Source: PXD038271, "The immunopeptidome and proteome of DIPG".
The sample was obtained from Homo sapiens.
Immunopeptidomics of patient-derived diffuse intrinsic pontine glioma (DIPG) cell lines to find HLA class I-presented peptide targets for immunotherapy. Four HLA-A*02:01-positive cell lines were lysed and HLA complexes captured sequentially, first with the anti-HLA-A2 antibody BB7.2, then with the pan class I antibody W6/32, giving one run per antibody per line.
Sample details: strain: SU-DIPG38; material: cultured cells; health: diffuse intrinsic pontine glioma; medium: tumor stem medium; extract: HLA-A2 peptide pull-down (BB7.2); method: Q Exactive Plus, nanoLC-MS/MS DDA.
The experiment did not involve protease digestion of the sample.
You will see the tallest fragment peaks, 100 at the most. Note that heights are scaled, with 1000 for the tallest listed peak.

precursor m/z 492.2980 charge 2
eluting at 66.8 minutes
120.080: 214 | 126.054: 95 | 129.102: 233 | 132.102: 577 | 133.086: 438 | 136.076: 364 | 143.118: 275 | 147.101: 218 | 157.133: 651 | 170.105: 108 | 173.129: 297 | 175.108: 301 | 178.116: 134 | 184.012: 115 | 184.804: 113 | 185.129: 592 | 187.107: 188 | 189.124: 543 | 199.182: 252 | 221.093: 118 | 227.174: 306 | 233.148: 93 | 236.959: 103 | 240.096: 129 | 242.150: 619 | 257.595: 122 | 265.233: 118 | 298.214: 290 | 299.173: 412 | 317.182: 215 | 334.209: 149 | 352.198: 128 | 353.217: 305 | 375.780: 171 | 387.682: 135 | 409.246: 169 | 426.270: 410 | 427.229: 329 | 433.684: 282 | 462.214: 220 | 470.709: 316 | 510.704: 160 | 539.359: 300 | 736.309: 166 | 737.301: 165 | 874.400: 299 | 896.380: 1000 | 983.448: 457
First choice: ALLQIQQGL
Probability: 99%
PTMs: none
Formula: C44H78N12O13
Calculated monoisotopic mass: 982.5811 Da
Mass error: +0.3 ppm
Share of listed intensity explained: 34%
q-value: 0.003
Precursor neutral mass: 982.581 Da
Ion assignments: y1 at 132.10, a2 at 157.13, b2 at 185.13, y2 at 189.12, b3 at 298.21, y3-18 at 299.17, y3 at 317.18, b4-17 at 409.25, b4 at 426.27, y4-18 at 427.23, b5 at 539.36